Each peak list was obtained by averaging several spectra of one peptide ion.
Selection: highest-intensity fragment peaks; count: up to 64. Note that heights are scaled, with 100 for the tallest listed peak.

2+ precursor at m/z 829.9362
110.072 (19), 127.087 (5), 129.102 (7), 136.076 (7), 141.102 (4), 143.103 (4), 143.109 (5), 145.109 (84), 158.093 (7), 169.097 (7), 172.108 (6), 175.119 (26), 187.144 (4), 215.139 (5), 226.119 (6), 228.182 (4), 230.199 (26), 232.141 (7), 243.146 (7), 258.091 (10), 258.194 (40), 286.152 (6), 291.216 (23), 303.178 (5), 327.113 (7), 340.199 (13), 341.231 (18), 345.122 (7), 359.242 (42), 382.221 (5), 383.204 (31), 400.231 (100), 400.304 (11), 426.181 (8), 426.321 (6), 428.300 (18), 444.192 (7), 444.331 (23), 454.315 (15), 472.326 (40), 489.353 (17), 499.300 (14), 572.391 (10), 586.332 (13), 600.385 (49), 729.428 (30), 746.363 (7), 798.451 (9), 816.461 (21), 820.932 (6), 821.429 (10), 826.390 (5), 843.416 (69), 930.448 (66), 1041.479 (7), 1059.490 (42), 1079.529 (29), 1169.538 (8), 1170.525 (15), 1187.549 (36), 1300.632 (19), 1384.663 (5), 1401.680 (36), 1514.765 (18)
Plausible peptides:
1. [iTRAQ4plex]-ITLQESPC[Carbamidomethyl]SVPAGR (99%)
Elemental formula: C67[13C]3H119N20[15N]O23S
Explained intensity: 83%
Order not fixed by the main ion series: none
Fragment assignments: {"y(1)+": 175.12, "y(2)+": 232.14, "y(3)+": 303.18, "y(4)+": 400.23, "y(5)+": 499.30, "y(6)+": 586.33, "y(7)+": 746.36, "y(8)+": 843.42, "y(9)+": 930.45, "y(10)+": 1059.49, "y(11)+": 1187.55, "y(12)+": 1300.63, "y(13)+": 1401.68, "b(1)+": 258.19, "b(2)+": 359.24, "b(3)+": 472.33, "b(4)+": 600.39, "b(5)+": 729.43, "b(6)+": 816.46, "y(1)-NH3+": 158.09, "y(3)-NH3+": 286.15, "y(4)-H2O+": 382.22, "y(4)-NH3+": 383.20, "y(8)-NH3+": 826.39, "y(10)-H2O+": 1041.48, "y(11)-H2O+": 1169.54, "y(11)-NH3+": 1170.53, "y(13)-NH3+": 1384.66, "b(2)-H2O+": 341.23, "b(3)-H2O+": 454.32, "b(6)-H2O+": 798.45, "a(1)+": 230.20, "a(3)+": 444.33, "a(4)+": 572.39, "precursor-H2O++": 820.93, "precursor-NH3++": 821.43, "internal PA-CO": 141.10, "internal PA": 169.10, "internal TL-CO": 187.14, "internal TL": 215.14, "internal PAG": 226.12, "internal PC[Carbamidomethyl]": 258.09, "internal SPC[Carbamidomethyl]-H2O": 327.11, "internal SPC[Carbamidomethyl]": 345.12, "internal PC[Carbamidomethyl]SV": 444.19, "cleaved tag": 145.11}

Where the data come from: In terms of species, the sample is from Plasmodium falciparum. Precursors were fragmented using HCD.